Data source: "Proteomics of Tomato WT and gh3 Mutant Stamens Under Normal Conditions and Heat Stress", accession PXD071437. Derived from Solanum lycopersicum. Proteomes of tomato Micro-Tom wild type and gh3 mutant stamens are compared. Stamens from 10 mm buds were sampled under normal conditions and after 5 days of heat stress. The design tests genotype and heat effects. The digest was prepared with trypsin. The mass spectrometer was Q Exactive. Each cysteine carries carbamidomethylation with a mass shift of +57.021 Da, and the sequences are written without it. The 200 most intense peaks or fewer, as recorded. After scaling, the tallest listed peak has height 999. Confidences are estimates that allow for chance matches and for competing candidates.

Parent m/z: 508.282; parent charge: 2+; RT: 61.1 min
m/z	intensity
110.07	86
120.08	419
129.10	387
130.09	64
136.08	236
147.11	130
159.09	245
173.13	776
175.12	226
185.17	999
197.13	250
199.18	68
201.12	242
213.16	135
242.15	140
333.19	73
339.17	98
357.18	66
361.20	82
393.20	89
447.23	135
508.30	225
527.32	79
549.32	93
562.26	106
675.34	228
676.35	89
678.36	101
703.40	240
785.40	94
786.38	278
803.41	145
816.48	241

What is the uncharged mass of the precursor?
Take the m/z, subtract 1.00728, multiply what remains by 2, and you get 1014.549 Da.

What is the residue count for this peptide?
It has 8 residues.

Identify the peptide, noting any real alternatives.
VIQLDNWK
Estimated probability: 99%

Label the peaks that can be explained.
129.10 is y1-H2O, 130.09 is y1-NH3, 147.11 is y1, 159.09 is W immonium, 185.17 is a2, 213.16 is b2, 242.15 is internal IQ, 333.19 is y2, 357.18 is internal QLD, 393.20 is y6-H2O²⁺, 447.23 is y3, 562.26 is y4, 675.34 is y5, 676.35 is y5 M+1, 785.40 is y6-H2O, 786.38 is y6-NH3, 803.41 is y6

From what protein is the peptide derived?
Dolichyl-diphosphooligosaccharide--protein glycosyltransferase subunit 3B (LOC101256748, A0A3Q7FFF4), residues 319 to 326.